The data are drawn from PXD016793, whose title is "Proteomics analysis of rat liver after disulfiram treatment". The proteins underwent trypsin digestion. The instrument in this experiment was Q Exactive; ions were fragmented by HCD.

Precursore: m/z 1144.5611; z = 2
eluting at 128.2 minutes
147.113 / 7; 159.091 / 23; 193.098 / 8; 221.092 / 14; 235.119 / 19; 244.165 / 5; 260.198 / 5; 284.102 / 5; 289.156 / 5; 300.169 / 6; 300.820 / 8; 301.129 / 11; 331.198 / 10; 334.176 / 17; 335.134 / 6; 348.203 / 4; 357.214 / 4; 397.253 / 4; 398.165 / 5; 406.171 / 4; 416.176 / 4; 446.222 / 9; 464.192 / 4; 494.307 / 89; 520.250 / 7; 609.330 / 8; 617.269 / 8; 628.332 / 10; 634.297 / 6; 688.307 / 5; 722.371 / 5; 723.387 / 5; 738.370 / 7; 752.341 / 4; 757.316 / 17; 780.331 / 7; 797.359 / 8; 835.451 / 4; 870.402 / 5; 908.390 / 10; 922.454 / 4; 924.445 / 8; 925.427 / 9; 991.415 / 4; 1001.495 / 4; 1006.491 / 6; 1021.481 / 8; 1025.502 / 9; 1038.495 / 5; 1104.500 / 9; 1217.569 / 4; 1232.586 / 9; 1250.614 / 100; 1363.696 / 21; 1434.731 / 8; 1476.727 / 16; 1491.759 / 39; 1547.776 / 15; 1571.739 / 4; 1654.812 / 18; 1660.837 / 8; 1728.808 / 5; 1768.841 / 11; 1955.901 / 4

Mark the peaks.
1250.614 y10
494.307 y4
1491.759 y13
159.091 imm W
1363.696 y11
235.119 PH internal
1654.812 y14
757.316 PQTWED internal
334.176 b3
221.092 b2
301.129 WN internal
1768.841 y15
908.390 b8-NH3
1025.502 y8
925.427 b8
1232.586 y10-H2O
924.445 y7
617.269 b5-NH3
1434.731 y12
1021.481 b9-NH3
193.098 a2
797.359 b6
609.330 y5
738.370 y6
147.113 y1
520.250 b4
780.331 b6-NH3
634.297 b5
335.134 NYG internal
300.169 IW internal
260.198 y2
1038.495 b9
348.203 PHL internal
464.192 WNY internal
397.253 y3
406.171 NYGA internal

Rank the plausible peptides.
GYIWNYGALPQTWEDPHLK - 0.99
Likely co-fragmented peptide: GDVSGVLIAGGENGNIILYDPSK, 2+, precursor 1144.60. Ions: y3 331.198, b5 416.176, y4 446.222, b7 628.332, y6 722.371, y7 835.451, y14 1476.727